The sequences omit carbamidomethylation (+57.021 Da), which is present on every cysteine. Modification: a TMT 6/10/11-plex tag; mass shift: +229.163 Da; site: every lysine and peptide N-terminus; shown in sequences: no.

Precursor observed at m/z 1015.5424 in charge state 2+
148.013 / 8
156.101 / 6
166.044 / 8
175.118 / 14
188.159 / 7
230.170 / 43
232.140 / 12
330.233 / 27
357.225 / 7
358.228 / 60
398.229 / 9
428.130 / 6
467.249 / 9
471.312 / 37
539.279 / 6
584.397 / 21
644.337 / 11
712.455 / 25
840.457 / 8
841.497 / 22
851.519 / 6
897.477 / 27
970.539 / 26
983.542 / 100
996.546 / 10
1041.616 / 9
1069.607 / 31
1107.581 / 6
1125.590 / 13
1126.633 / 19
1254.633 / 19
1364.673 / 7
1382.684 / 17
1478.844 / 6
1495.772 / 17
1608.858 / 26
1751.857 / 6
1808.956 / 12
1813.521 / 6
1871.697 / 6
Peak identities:
175.118,y1
358.228,b1
471.312,b2
584.397,b3
712.455,b4
841.497,b5
970.539,b6
1069.607,b7
1126.633,b8
1478.844,b12
644.337,y6-CH4SO
840.457,y8-CH4SO
897.477,y9-CH4SO
996.546,y10-CH4SO
1125.590,y11-CH4SO
1254.633,y12-CH4SO
1382.684,y13-CH4SO
1495.772,y14-CH4SO
1608.858,y15-CH4SO
330.233,a1
1041.616,a7
983.542,p-CH4SO^2+
230.170,tag ion
Shortlist:
* QLLQEEVGPVGVETM(ox)R | 99%
Elemental formula: C84[13C]4H149N22[15N]O29S | Monoisotopic mass: 2029.0717 Da | Precursor error: -0.7 ppm | Explained intensity: 82% | Organism: Mus musculus | Measured neutral mass: 2029.070 Da

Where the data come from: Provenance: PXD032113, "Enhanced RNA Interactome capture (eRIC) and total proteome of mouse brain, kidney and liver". Origin (species): Mus musculus. Ex vivo enhanced RNA interactome capture (eRIC) was used to define the RNA-bound proteomes of mouse brain, kidney and liver, comparing UV-crosslinked organ cryosections with non-crosslinked controls and with the total proteome input. The enzyme used for digestion was trypsin. Instrument used: Orbitrap Fusion Lumos.